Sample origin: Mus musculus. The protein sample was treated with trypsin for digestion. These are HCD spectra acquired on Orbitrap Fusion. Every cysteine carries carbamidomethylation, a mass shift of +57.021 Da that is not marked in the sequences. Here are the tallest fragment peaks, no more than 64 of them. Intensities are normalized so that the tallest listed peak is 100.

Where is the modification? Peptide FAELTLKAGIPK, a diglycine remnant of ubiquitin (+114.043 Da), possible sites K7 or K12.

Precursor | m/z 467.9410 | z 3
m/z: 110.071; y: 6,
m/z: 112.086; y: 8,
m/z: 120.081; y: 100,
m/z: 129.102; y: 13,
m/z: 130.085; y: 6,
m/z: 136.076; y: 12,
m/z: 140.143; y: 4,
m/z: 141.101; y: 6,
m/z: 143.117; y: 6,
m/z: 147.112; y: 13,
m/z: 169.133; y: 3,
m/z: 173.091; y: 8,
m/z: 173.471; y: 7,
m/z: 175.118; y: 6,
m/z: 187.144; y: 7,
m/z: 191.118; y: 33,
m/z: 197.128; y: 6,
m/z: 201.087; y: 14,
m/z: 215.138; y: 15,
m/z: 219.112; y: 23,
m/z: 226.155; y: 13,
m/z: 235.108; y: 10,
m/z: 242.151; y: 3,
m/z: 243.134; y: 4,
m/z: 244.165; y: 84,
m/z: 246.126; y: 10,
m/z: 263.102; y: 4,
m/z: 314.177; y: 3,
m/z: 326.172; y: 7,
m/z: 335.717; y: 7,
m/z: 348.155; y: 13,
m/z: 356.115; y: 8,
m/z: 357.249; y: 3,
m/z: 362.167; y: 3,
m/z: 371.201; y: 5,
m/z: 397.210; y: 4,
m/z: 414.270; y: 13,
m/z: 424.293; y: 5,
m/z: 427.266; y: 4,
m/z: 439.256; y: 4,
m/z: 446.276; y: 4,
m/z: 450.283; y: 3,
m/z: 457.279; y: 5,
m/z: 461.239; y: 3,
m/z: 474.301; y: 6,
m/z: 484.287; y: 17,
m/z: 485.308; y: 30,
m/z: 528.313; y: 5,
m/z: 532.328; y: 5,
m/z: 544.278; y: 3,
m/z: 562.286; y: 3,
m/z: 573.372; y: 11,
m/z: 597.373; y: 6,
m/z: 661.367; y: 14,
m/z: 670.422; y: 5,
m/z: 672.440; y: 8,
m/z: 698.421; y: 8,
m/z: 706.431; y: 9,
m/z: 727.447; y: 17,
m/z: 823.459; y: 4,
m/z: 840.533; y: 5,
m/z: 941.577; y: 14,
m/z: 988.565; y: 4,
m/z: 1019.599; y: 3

Answer: K7 (FAELTLK[GG]AGIPK). For y1 at 147.112, y2 at 244.165 and y5 at 485.308, K7 gives a match and placement on K12 gives none.

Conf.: very strong, 99%
Peak identities: immonium F at 120.081 | y2 at 244.165 | a2 at 191.118 | y5 at 485.308 | b2 at 219.112 | y6 at 727.447 | internal LK[GG]AG at 484.287 | internal LT at 215.138 | y8 at 941.577 | internal AE at 201.087 | y1 at 147.112 | y1-H2O at 129.102 | b3 at 348.155 | y4 at 414.270 | y2-H2O at 226.155 | internal AE-CO at 173.091 | internal LT-CO at 187.144 | internal LT-H2O at 197.128 | y1-NH3 at 130.085 | internal TLK[GG] at 457.279 | internal TLK[GG]A at 528.313 | internal K[GG]AG at 371.201 | y7 at 840.533 | internal LK[GG]A at 427.266 | internal EL at 243.134 | internal AGI at 242.151 | b5-H2O at 544.278 | b5 at 562.286 | y3 at 357.249 | b4 at 461.239